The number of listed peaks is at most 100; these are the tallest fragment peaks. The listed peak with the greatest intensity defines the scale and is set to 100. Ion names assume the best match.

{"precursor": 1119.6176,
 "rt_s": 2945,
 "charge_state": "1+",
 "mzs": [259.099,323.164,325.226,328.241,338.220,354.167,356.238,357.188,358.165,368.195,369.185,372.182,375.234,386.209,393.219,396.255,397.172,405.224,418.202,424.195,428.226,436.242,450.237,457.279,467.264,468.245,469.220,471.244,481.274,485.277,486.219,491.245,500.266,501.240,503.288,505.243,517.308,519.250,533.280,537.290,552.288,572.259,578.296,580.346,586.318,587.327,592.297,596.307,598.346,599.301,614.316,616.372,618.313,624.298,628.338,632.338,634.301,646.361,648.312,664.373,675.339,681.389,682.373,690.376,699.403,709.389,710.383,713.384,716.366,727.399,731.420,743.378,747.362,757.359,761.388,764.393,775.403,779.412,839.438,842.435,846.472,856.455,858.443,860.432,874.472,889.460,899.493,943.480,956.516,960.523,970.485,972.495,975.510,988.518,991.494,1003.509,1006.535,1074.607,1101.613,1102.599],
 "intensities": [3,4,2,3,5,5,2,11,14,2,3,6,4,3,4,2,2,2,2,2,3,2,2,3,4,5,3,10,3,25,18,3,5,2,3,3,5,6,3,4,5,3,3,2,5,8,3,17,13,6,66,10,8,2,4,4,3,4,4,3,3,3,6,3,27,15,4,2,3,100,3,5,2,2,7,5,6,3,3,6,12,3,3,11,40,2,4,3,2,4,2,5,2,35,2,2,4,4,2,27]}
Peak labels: y3 +FNL at 393.22; y6 +EEI at 764.39; y8 +QV at 991.49; b3 +KQV at 356.24; b4 +E at 485.28; b5 +E at 614.32; b6 +I at 727.40; b7 +F at 874.47; b8 +N at 988.52; y5-NH3 at 618.31; y6-NH3 at 747.36; b4-H2O at 467.26; b4-NH3 at 468.25; b5-H2O at 596.31; b6-H2O at 709.39; b6-NH3 at 710.38; b7-H2O at 856.46; b8-H2O at 970.49; a3 at 328.24; a4 at 457.28; a5 at 586.32; a6 at 699.40; a7 at 846.47; a8 at 960.52; precursor-H2O at 1101.61; precursor-NH3 at 1102.60; int EE at 259.10; int EEI-H2O at 354.17; int VEE at 358.17; int EEI at 372.18; int VEEI at 471.24; int QVEE at 486.22; int EEIF at 519.25
First choice: KQVEEIFNL
Assignment confidence: secure, 99%
Precursor error: +11.7 ppm
Share of listed intensity explained: 65%
Backbone bonds with an ion: 7 of 8
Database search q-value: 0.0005
Protein: General transcription factor II-I (GTF2I, P78347)
Observed mass: 1118.610 Da
Order not shown by the fragments: Q2-V3

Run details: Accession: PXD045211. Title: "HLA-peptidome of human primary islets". Derived from Homo sapiens. The sample: material: pancreatic islets; clinical group: non-diabetic donor; treatment: none (untreated); extract: HLA class I-bound peptides (W6/32 immunoprecipitation). Digestion protocol: none (no protease). Measured on timsTOF SCP.